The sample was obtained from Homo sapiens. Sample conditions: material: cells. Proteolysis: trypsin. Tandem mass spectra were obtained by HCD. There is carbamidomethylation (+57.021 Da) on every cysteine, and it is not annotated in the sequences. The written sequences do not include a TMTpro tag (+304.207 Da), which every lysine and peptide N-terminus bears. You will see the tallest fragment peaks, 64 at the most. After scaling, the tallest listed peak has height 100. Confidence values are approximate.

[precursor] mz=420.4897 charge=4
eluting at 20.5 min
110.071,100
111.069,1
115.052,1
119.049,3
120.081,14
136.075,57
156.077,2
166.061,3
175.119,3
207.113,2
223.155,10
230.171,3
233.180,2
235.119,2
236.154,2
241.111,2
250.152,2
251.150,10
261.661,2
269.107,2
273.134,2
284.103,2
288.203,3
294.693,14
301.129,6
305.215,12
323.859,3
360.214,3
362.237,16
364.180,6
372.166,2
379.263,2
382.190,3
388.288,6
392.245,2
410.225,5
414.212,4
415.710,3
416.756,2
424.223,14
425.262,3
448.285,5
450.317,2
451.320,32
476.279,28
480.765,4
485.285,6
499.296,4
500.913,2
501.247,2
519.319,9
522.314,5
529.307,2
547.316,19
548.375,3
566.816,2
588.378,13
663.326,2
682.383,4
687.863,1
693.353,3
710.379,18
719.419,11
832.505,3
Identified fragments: y(1) (451.32), y(2) (588.38), y(2)++ (294.69), y(3) (719.42), y(3)++ (360.21), y(4) (832.51), y(4)++ (416.76), y(5)++ (485.29), y(5)+++ (323.86), y(6)++ (566.82), b(1) (362.24), b(2) (476.28), b(3) (547.32), b(4) (710.38), b(5)++ (424.22), b(6)++ (480.77), b(3)-H2O (529.31), b(4)-NH3 (693.35), b(5)-NH3++ (415.71), a(2) (448.29), a(3) (519.32), a(4) (682.38), internal HL-CO (223.16), internal MH-CO (241.11), internal HL (251.15), internal MH (269.11), internal YH-CO (273.13), internal YH (301.13), internal AYH (372.17), internal HLM (382.19), internal YHL (414.21), imm. H (110.07), imm. Y (136.08), intact tag (305.22)
Putative peptide: GNAYHLMHK (almost certain)
Formula: C63[13C]14H121N17[15N]4O18S
Matched intensity: 82%
Bond coverage: 8 of 8
From protein: Deubiquitinase DESI2 (DESI2, Q9BSY9)
Location: 98-106
Organism: Homo sapiens
Residues whose order the peaks leave open: none